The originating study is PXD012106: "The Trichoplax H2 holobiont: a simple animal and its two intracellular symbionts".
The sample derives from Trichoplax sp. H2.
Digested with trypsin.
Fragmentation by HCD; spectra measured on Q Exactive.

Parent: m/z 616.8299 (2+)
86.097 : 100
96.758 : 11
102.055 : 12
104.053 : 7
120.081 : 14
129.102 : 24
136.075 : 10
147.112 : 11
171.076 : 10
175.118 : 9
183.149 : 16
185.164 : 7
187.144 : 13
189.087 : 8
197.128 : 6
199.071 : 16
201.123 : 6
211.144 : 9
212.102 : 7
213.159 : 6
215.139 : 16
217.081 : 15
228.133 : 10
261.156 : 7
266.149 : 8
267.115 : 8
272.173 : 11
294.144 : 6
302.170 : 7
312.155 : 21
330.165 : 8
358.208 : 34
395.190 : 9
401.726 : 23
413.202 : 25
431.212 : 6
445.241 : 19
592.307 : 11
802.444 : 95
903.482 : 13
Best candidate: ESLTPLFSPNK, probability 0.99
Modified residues: none
Share of listed intensity explained: 83%
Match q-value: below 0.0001
Ions assigned: 147.11 y1 +K | 261.16 y2 +N | 358.21 y3 +P | 445.24 y4 +S | 592.31 y5 +F | 802.44 y7 +PL | 401.73 y7++ | 903.48 y8 +T | 217.08 b2 +ES | 330.17 b3 +L | 431.21 b4 +T | 129.10 y1-H2O | 199.07 b2-H2O | 312.16 b3-H2O | 413.20 b4-H2O | 102.06 a1 | 189.09 a2 | 302.17 a3 | 183.15 internal PL-CO | 187.14 internal LT-CO | 197.13 internal LT-H2O | 201.12 internal SL | 211.14 internal PL | 212.10 internal PN | 215.14 internal LT | 86.10 immonium L/I | 120.08 immonium F